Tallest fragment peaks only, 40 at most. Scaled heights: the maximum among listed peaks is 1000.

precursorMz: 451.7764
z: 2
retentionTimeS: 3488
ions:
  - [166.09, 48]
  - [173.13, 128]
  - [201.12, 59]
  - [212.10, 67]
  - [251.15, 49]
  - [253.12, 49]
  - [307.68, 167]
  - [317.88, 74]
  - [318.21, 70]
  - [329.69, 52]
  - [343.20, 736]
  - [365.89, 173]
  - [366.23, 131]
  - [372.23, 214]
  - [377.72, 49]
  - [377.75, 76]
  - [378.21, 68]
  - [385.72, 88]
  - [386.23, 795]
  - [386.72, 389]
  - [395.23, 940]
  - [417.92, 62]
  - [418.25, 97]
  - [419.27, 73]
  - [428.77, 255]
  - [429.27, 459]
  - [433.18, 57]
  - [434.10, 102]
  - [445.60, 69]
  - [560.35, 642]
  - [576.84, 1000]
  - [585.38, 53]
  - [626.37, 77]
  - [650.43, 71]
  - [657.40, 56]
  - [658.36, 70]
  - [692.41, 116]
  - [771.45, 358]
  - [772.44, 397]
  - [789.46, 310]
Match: IPVHLPNI (99%)
Chemical formula: C43H71N11O10
Matched intensity: 56%
Neutral mass: 901.538 Da
Fragment ions:
395.23 y7^2
386.23 b7^2
343.20 y3
560.35 b5
772.44 y7-NH3
386.72 y7-NH3^2
771.45 b7
789.46 y7
692.41 y6
212.10 internal-PN
657.40 b6
251.15 internal-HL
377.72 b7-NH3^2

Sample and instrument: Species of origin: Homo sapiens. Sample details: extract: HLA ligand immunoaffinity purification; method: Orbitrap Fusion Lumos DDA. No protease step here; the peptides were measured undigested. Which fragmentation method? CID.